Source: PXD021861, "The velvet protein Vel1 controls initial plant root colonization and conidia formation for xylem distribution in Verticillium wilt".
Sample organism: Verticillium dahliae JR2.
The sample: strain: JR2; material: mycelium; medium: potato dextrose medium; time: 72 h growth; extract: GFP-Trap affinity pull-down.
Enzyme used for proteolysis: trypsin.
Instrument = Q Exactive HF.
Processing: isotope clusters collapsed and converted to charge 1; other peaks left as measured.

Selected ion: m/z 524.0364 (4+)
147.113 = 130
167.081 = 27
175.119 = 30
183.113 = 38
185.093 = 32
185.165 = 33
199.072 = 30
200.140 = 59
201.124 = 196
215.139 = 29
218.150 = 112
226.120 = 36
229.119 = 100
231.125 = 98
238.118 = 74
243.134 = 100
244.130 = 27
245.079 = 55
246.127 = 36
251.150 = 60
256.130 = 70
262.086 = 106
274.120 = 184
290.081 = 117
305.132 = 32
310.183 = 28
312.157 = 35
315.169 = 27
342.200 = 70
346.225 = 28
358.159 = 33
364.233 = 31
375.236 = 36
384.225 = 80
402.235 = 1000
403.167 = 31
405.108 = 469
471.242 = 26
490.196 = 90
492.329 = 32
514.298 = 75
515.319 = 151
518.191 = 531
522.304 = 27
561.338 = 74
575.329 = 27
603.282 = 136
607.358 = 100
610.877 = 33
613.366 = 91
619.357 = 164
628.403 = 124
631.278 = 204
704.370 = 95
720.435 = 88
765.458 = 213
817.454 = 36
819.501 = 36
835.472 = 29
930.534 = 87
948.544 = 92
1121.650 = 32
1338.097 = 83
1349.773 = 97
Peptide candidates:
  IC[Carbamidomethyl]EDILEVLDKHLIPSAK, very strong
Modified residues: carbamidomethylation on C2 | Formula: C93H157N23O29S | Calculated monoisotopic mass: 2092.1238 Da | From protein: 14-3-3 domain-containing protein (BJF96_g4740, A0A444S428) | Location: 95-112 | Protein's organism: Verticillium dahliae | Order not fixed by the main ion series: I1-C2, L9-K11, P15-S16
Fragment assignments:
mz,ion
402.24,y4
518.19,b4
405.11,C[Carbamidomethyl]ED internal
765.46,y7
631.28,b5
201.12,y2-NH3
274.12,b2
515.32,y5
603.28,a5
147.11,y1
628.40,y6
290.08,C[Carbamidomethyl]E internal
218.15,y2
262.09,C[Carbamidomethyl]E-CO internal
229.12,DI internal
243.13,LE internal
1349.77,y12
490.20,a4
384.23,y4-H2O
561.34,y10^2
238.12,PSA-H2O internal
256.13,PSA internal
342.20,DIL internal
251.15,HL internal
200.14,y2-H2O
245.08,ED internal
246.13,a2
610.88,y11^2
358.16,EDI internal
185.09,PS internal
492.33,KHLI internal
1121.65,y10
403.17,b3
364.23,HLI internal
215.14,LE-CO internal
167.08,PS-H2O internal
244.13,DK internal
471.24,EDIL internal